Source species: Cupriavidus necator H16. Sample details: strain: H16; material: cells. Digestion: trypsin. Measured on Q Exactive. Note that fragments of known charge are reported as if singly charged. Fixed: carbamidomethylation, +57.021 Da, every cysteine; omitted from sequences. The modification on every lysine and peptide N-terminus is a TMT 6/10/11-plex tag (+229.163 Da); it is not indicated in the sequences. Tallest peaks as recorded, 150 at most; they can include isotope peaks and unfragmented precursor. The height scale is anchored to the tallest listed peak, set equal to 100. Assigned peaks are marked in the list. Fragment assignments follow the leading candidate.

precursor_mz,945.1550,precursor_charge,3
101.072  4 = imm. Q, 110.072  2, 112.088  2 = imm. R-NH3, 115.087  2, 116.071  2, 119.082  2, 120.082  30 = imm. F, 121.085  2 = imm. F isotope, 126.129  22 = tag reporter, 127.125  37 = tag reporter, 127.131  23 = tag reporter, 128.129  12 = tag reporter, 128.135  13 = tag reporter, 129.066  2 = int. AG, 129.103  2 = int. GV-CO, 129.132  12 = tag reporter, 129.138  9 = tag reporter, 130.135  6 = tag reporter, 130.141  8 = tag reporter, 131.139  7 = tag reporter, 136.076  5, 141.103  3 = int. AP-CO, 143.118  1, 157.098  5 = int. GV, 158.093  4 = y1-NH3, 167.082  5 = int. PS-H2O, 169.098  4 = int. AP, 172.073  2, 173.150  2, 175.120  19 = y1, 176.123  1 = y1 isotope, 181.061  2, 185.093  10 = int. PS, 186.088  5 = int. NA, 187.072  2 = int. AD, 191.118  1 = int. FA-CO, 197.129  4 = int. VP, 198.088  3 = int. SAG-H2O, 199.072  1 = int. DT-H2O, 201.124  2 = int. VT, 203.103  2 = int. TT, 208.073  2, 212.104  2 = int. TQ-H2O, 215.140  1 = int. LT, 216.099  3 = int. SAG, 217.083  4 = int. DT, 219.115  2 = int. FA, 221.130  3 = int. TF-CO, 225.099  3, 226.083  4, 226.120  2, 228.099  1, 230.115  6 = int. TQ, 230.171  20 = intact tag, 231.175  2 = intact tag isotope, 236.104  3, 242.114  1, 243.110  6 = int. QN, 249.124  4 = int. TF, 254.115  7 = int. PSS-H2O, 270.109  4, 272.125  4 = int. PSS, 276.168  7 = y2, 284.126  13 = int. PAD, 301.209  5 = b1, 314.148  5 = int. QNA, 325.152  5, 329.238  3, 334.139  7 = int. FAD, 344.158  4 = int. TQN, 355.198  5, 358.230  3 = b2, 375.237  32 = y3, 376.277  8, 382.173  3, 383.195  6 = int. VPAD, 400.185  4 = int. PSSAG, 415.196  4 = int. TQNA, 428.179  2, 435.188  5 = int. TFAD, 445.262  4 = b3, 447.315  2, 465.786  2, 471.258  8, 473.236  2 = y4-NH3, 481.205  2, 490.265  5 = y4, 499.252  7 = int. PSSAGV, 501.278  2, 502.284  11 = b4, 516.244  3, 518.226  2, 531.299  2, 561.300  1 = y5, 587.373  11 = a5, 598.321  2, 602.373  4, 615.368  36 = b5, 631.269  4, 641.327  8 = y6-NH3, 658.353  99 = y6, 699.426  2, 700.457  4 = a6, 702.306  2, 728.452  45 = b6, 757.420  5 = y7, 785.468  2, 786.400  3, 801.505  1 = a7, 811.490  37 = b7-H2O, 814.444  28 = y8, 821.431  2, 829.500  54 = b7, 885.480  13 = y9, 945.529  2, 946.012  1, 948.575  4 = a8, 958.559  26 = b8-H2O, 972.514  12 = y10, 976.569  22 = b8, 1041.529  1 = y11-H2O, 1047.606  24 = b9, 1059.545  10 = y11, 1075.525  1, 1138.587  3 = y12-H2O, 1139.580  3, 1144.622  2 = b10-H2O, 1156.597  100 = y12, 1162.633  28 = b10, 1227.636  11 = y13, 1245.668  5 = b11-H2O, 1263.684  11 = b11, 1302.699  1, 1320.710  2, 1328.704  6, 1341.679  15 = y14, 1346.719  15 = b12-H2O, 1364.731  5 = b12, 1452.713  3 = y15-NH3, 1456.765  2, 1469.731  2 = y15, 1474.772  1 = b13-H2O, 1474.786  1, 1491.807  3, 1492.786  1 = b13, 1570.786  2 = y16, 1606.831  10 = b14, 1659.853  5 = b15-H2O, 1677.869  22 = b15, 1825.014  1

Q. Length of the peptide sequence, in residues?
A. 27 residues long.

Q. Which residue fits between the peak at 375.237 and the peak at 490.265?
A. Between the peaks lies a gap of 115.028, matching aspartate (D), for which the residue mass is 115.027.

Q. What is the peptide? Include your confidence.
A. AGSGLLTFADTTQNAPSSAGVPADVTR, near certain, 99%

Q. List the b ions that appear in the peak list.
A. b1, b2, b3, b4, b5, b6, b7, b8, b9, b10, b11, b12, b13, b14 and b15.